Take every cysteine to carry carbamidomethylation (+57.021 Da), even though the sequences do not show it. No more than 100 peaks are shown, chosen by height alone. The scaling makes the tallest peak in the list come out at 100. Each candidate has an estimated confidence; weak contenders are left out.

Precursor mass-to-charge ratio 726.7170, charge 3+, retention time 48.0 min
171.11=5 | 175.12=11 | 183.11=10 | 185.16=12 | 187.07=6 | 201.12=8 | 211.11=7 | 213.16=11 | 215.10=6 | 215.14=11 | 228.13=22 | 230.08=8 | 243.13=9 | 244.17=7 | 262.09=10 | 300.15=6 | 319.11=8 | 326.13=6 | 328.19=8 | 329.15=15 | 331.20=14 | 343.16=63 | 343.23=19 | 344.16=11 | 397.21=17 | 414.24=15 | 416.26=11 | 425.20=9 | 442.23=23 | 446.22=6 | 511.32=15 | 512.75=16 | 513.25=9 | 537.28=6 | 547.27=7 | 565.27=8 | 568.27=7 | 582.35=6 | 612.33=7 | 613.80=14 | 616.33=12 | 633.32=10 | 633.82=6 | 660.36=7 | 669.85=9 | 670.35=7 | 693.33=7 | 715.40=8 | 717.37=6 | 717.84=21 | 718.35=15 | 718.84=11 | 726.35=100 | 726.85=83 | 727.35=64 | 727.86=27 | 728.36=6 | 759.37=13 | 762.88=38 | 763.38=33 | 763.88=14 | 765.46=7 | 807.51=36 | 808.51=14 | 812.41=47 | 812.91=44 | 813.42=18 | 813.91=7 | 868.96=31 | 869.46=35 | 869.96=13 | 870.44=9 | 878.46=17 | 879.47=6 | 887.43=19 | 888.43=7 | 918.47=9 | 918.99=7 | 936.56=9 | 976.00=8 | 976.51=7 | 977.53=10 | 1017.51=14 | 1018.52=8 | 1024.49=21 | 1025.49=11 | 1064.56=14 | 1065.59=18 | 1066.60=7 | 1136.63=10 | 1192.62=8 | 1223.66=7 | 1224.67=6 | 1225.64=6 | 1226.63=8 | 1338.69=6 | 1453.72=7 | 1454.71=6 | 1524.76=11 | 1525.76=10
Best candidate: LNDVIVADDSAEEPKAPAPVK 0.99
PTMs: none; Error: +3.5 ppm; Matched intensity: 50%; Backbone bonds with an ion: 14 of 20; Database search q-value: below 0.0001; Observed mass: 2177.129 Da; Residues whose order the peaks leave open: L1-N2, P14-K15, P17-A18, P19-K21
Ions assigned: b(3) (343.16), y(16)^2+ (812.41), y(16)^2+ M+1 (812.91), y(15)^2+ (762.88), y(8) (807.51), y(17)^2+ M+1 (869.46), y(15)^2+ M+1 (763.38), y(17)^2+ (868.96), b(4) (442.23), b(2) (228.13), b(10)-H2O (1024.49), y(3) (343.23), y(10) (1065.59), y(16)^2+ M+2 (813.42), a(4) (414.24), y(5) (511.32), int. NDV (329.15), y(8) M+1 (808.51), y(15)^2+ M+2 (763.88), y(17)^2+ M+2 (869.96), int. VI-CO (185.16), int. VI (213.16), b(10)-H2O M+1 (1025.49), b(3) M+1 (344.16), y(15) (1524.76), y(11) (1136.63), y(15) M+1 (1525.76), b(4)-NH3 (425.20), y(13)^2+ (669.85), int. ND (230.08), int. DVI (328.19), y(19)^2+ (976.00), y(14) (1453.72), y(12) (1223.66), b(2)-NH3 (211.11), y(19)^2+ M+1 (976.51), y(12)^2+ (612.33), y(13)^2+ M+1 (670.35), y(16)^2+ M+3 (813.91), y(14) M+1 (1454.71), y(12) M+1 (1224.67), y(6) (582.35), int. DV (215.10), int. AD (187.07), b(3)-NH3 (326.13), y(13) (1338.69), int. VA (171.11)
Probably mixed in: M[Oxidation]NGASVYVGIDPSK/2 at m/z 727.35, with b(2) (262.09), b(3) (319.11), y(3) (331.20), y(4) (446.22), y(6) (616.33), y(7) (715.40), y(8) (878.46), y(9) (977.53), y(10) (1064.56), y(12) (1192.62)

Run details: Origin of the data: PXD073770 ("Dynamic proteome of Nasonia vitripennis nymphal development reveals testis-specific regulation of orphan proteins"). Sample species: Nasonia vitripennis. The digesting enzyme was trypsin. Tandem mass spectra were obtained on Q Exactive HF.